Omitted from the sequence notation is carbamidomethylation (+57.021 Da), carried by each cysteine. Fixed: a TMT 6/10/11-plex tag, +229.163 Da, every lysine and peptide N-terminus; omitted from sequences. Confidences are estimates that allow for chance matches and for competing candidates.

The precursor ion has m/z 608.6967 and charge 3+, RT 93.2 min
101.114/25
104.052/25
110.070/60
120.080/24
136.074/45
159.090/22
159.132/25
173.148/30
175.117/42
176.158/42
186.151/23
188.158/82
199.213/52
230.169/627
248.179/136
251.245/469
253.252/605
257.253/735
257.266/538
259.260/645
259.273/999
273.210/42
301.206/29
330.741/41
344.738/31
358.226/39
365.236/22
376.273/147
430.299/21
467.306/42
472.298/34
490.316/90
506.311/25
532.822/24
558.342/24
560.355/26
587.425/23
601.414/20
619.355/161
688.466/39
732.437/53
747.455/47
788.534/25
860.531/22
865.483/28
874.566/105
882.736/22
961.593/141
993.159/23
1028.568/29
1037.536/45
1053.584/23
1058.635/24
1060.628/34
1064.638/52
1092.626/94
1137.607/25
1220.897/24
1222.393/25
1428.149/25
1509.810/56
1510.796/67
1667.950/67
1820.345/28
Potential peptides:
1. KTVSSMIENK 90%
PTMs: only the fixed ones | Theoretical neutral mass: 1823.0795 Da | Mass error: -6.2 ppm | Matched intensity: 23% | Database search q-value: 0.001 | Species: Mytilus galloprovincialis | Observed mass: 1823.068 Da
Peak labels:
101.114/25 (?)
104.052/25 (imm. M)
110.070/60 (?)
120.080/24 (?)
136.074/45 (?)
159.090/22 (?)
159.132/25 (?)
173.148/30 (?)
175.117/42 (?)
176.158/42 (?)
186.151/23 (?)
188.158/82 (?)
199.213/52 (?)
230.169/627 (whole tag)
248.179/136 (?)
251.245/469 (?)
253.252/605 (?)
257.253/735 (?)
257.266/538 (?)
259.260/645 (?)
259.273/999 (?)
273.210/42 (?)
301.206/29 (?)
330.741/41 (?)
344.738/31 (b2++)
358.226/39 (?)
365.236/22 (?)
376.273/147 (y1)
430.299/21 (?)
467.306/42 (?)
472.298/34 (b5-H2O++)
490.316/90 (y2)
506.311/25 (?)
532.822/24 (?)
558.342/24 (?)
560.355/26 (?)
587.425/23 (b1)
601.414/20 (?)
619.355/161 (y3)
688.466/39 (b2)
732.437/53 (y4)
747.455/47 (?)
788.534/25 (?)
860.531/22 (?)
865.483/28 (?)
874.566/105 (b4)
882.736/22 (?)
961.593/141 (b5)
993.159/23 (?)
1028.568/29 (?)
1037.536/45 (y7)
1053.584/23 (?)
1058.635/24 (?)
1060.628/34 (?)
1064.638/52 (a6)
1092.626/94 (b6)
1137.607/25 (?)
1220.897/24 (?)
1222.393/25 (?)
1428.149/25 (?)
1509.810/56 (?)
1510.796/67 (?)
1667.950/67 (?)
1820.345/28 (?)

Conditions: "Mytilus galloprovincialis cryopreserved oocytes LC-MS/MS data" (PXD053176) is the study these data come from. Species of origin: Mytilus galloprovincialis. Sample details: material: oocytes; multiplexed conditions: seawater control, DMSO 1.5 M, ethylene glycol 1.5 M, each cryoprotectant with flash freezing or monitored slow freezing; fraction: 7. Proteins were proteolysed with trypsin. Measurements were performed with LTQ Orbitrap Elite as the instrument.